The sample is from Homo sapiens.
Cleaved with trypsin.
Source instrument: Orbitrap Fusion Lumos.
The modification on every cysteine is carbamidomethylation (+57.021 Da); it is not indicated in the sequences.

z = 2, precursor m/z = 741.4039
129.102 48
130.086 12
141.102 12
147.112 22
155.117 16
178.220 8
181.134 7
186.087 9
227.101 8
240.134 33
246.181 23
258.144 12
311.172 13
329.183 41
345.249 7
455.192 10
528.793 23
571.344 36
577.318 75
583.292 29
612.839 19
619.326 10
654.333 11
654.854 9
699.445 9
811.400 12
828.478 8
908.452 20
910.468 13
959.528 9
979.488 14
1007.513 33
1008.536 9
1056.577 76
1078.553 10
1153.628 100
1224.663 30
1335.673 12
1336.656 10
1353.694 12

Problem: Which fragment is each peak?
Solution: 147.112: y1 | 246.181: y2 | 345.249: y3 | 571.344: y5 | 699.445: y6 | 828.478: y7 | 959.528: y8 | 1056.577: y9 | 528.793: y9 2+ | 1153.628: y10 | 577.318: y10 2+ | 1224.663: y11 | 612.839: y11 2+ | 1353.694: y12 | 258.144: b2 | 329.183: b3 | 654.333: b6 | 129.102: y1-H2O | 130.086: y1-NH3 | 240.134: b2-H2O | 311.172: b3-H2O | 227.101: internal PE | 583.292: internal PPMEK

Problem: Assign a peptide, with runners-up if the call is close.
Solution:
- KEAPPMEKPEVVK [99%]

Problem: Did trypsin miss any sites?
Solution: 1 found, after K1.